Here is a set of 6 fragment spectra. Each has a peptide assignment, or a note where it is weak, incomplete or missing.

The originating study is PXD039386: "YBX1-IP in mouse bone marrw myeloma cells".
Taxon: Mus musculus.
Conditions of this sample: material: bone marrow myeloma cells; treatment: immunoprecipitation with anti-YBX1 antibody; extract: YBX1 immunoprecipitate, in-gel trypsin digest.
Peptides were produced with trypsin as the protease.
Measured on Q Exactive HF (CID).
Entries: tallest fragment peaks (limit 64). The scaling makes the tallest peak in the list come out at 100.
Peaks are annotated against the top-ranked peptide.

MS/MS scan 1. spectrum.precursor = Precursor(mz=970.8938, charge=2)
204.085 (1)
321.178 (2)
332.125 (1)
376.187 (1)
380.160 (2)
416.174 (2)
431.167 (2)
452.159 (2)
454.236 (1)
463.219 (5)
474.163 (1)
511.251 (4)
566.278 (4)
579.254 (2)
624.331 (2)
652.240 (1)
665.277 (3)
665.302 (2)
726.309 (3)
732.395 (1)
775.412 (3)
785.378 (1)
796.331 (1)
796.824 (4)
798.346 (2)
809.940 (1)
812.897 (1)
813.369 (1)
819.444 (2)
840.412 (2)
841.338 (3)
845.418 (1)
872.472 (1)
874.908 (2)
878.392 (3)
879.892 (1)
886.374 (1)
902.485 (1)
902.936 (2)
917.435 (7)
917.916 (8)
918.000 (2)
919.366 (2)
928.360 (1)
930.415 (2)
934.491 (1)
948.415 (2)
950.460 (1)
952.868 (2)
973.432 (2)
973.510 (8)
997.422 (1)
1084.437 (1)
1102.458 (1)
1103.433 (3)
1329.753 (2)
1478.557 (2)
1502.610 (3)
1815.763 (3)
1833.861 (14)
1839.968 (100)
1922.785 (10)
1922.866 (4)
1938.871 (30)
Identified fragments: y3 +SSK (321.18); y6 +TSG (566.28); y7 +C[+57.0215] (726.31); y8 +N[+0.9840] (841.34); y9 +S (928.36); y15 (1478.56); y16^2 +I (796.33); b4 (463.22); b6 +DS (665.28); b3-H2O (332.13)
Putative IDs: {"DSFIDSSSSSSN[+0.9840]C[+57.0215]TSGSSK": "probable"}
Theoretical neutral mass: 1939.7589 Da
Measured neutral mass: 1939.773 Da
Stretches of unproven order: D1-F3, D5-S6, T14-G16, S17-K19

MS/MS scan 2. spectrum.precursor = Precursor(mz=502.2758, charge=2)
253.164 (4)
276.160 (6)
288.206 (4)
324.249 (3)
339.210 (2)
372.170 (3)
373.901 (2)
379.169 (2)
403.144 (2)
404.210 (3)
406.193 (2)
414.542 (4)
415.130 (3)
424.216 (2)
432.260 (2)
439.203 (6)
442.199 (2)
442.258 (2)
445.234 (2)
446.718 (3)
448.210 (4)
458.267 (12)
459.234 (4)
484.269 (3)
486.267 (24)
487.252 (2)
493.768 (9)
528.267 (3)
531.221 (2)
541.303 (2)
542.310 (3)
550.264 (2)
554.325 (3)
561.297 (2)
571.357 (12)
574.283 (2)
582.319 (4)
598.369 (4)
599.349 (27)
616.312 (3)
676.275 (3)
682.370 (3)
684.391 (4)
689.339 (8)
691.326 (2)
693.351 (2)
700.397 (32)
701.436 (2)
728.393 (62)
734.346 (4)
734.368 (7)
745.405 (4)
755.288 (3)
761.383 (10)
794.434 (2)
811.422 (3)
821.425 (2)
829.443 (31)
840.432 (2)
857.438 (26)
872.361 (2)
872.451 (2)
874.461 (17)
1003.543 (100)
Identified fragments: y2 +EK (276.16); y6 (734.35); b4 (486.27); b5 +L (599.35); b6 +E (728.39); b7 +E (857.44); y7-H2O (872.45); b2-NH3 (253.16); b3-H2O (339.21); b5-NH3 (582.32); a5 (571.36); a6 (700.40); a7 (829.44); parent-NH3^2 (493.77); parent (1003.54)
Putative IDs: {"LRSELEEK": "possible"}
Measured neutral mass: 1002.537 Da

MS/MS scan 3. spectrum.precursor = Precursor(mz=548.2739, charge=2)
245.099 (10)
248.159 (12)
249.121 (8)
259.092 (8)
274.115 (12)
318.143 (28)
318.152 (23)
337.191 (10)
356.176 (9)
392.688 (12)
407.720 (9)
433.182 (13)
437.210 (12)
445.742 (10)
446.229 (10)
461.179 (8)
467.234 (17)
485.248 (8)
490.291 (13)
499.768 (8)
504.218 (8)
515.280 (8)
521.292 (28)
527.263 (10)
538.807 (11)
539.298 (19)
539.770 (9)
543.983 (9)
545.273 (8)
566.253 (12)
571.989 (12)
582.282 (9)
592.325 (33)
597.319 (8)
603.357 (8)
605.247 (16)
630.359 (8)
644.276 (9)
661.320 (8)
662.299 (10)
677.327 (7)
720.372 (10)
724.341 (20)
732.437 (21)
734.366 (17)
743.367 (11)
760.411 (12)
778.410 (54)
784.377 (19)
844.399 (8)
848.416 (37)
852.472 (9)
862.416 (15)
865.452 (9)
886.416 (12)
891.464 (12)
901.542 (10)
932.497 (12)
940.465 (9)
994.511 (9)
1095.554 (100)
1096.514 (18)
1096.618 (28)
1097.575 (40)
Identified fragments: y5 (521.29); y6 +A (592.33); y7 +W (778.41); y9 +FS[-18.0106] (994.51); b2 +TF (249.12); b3 +S[-18.0106] (318.14); b4 +W (504.22); b6 +AS (662.30); b8 +VT (862.42); y7-H2O (760.41); b6-H2O (644.28); b8-H2O (844.40); parent-NH3^2 (539.77)
Putative IDs: {"TFS[-18.0106]WASVTSK": "possible", "T[-18.0106]FSWASVTSK": "unlikely"}
These differ only in where the modification sits.
Measured neutral mass: 1094.533 Da

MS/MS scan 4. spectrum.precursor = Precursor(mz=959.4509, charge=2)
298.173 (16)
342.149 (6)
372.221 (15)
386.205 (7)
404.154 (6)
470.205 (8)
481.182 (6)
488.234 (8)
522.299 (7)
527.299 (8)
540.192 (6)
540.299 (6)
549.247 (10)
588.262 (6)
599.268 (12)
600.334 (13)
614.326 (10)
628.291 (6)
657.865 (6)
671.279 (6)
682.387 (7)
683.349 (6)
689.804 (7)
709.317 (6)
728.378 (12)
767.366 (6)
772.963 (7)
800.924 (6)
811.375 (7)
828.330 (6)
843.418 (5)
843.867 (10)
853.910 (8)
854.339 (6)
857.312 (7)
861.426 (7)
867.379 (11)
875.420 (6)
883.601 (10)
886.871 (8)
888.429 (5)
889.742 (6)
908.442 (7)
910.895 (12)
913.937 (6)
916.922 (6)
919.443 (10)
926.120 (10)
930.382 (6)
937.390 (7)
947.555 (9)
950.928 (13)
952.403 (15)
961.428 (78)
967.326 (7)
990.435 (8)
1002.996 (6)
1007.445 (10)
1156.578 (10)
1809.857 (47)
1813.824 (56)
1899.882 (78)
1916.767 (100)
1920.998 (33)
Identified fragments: y3 +PQK (372.22); y5 +NQ (614.33); y12^2 (689.80); b3 +SPL (298.17); b5 +IE (540.30); b7 +ST (728.38); y16-NH3 (1813.82); parent-NH3^2 (950.93)
Putative IDs: {"SPLIESTANM[+15.9949]EN[+0.9840]NQPQK": "unlikely", "SPLIESTAN[+0.9840]M[+15.9949]ENNQPQK": "unlikely", "SPLIESTANM[+15.9949]ENNQPQK isolated at M+1": "unlikely"}
Measured neutral mass: 1916.887 Da

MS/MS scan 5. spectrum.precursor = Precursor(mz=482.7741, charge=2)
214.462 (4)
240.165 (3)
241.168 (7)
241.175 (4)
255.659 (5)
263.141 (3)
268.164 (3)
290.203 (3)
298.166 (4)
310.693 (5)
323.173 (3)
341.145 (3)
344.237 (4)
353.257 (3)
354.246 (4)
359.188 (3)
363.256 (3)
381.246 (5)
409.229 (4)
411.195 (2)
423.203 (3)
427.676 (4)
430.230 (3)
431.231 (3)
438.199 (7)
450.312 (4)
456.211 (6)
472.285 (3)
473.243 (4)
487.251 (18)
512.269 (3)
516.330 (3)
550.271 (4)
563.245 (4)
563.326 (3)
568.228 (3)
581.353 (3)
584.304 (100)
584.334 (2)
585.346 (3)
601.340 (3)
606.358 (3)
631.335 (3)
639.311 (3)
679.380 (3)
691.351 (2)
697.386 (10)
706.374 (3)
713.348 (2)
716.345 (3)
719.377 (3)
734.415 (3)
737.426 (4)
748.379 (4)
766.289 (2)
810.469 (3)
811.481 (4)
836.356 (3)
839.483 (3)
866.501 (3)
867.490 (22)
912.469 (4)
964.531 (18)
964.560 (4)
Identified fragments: y4 (430.23); y5 +G (487.25); y6 +P (584.30); y7 +L (697.39); y8 +L (810.47); y9 +G (867.49); b3 +PGL (268.16); b4 +L (381.25); y7-H2O (679.38); a4 (353.26); int. GPAD (341.15); int. PGPAD (438.20)
Putative IDs: {"PGLLPGPADK": "confident"}
Theoretical neutral mass: 963.5389 Da
Measured neutral mass: 963.534 Da
Stretches of unproven order: P7-K10

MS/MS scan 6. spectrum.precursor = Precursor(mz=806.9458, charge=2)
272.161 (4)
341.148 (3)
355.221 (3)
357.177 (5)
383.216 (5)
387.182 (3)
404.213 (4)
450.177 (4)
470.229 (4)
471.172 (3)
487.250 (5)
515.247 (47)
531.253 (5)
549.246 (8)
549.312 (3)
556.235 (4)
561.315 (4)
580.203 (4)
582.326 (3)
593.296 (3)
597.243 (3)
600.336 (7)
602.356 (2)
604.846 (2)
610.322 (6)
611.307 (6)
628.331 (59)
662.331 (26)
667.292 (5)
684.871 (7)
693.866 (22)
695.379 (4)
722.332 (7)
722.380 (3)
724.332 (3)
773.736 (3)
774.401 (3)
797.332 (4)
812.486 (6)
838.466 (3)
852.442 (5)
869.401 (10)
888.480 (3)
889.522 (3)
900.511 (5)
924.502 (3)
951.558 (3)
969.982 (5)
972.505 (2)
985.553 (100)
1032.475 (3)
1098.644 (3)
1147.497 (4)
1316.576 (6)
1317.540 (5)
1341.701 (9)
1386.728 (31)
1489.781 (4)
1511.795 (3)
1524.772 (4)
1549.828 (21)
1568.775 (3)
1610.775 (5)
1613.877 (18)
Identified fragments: y3 +C[+57.0215]DR (450.18); y4 +V (549.25); y5 +I (662.33); y8 +PLI (985.55); y9 +L (1098.64); y11 +DQ (1341.70); b2 +[+57.0215]-LT (272.16); b3 +D (387.18); b4 +Q (515.25); b5 +L (628.33); b7 +PL (838.47); b8 +I (951.56); y10-H2O^2 (604.85); b5-H2O (610.32); b5-NH3 (611.31); a4 (487.25); a5 (600.34); int. DQL (357.18)
Putative IDs: {"[+57.0215]-LTDQLPLIIVC[+57.0215]DR": "likely"}
Measured neutral mass: 1611.877 Da